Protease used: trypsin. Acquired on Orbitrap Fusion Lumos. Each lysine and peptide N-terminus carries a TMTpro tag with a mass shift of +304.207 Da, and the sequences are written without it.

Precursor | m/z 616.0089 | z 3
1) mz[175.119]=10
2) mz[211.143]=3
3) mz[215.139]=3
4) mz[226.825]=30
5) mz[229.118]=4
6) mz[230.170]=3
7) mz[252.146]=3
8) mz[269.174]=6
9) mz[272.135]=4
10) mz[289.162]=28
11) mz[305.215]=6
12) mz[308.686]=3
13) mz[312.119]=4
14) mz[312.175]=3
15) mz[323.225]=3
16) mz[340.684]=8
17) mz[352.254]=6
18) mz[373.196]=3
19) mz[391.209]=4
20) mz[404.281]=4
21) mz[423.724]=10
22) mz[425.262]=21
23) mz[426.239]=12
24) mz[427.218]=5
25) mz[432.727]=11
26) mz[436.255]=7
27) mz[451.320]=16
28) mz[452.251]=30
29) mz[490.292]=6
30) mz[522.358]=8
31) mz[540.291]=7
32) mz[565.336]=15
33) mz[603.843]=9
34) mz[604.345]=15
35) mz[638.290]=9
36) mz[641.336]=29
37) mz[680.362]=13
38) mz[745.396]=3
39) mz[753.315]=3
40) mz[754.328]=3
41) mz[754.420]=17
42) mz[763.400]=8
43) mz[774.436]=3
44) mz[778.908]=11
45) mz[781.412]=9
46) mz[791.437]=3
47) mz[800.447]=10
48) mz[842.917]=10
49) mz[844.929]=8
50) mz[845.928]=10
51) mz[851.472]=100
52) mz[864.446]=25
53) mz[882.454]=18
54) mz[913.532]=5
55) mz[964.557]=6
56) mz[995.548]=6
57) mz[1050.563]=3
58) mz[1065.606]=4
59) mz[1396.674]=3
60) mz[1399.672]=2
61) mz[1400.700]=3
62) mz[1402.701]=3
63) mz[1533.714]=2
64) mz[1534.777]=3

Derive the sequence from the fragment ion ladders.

The precursor at m/z 616.0089 with charge 3+ has a neutral mass of 1845.005 Da.

Stepping through the y ions from the C-terminus, beginning from water plus a proton (19.018):
y1 175.119: +156.101 = R
y2 312.175: +137.056 = H
y3 425.262: +113.087 = L/I
y4 540.291: +115.029 = D
y5 641.336: +101.045 = T
y6 754.420: +113.084 = L/I
y7 851.472: +97.052 = P
y8 964.557: +113.085 = L/I
y9 1065.606: +101.049 = T
The gap from the last y ion to the whole peptide (MH+) is 780.41, which corresponds to an open gap

b ladder as read from the N-terminus, with a proton (1.007) as the base:
b1 452.251: +451.244 = M(+15.99) with the terminal +304.21
b2 565.336: +113.085 = L/I
b3 680.362: +115.026 = D
b4 781.412: +101.050 = T
b5 882.454: +101.042 = T
b6 995.548: +113.094 = L/I

Result: M[Oxidation]IDTTLPLTDIHR, 1844.999 Da (calculated). Caveat: nothing in these steps tells L from I.

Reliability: 0.99
Interpreted peaks:
  175.119 y1+ +R
  312.175 y2+ +H
  425.262 y3+ +I
  540.291 y4+ +D
  641.336 y5+ +T
  754.420 y6+ +L
  851.472 y7+ +P
  426.239 y7++
  964.557 y8+ +L
  1065.606 y9+ +T
  452.251 b1+ +M[Oxidation]
  565.336 b2+ +I
  680.362 b3+ +D
  781.412 b4+ +T
  882.454 b5+ +T
  995.548 b6+ +L
  763.400 b4-H2O+
  864.446 b5-H2O+
  211.143 LP internal
  215.139 TL internal
  229.118 ID internal
  427.218 PLTD internal
  305.215 cleaved tag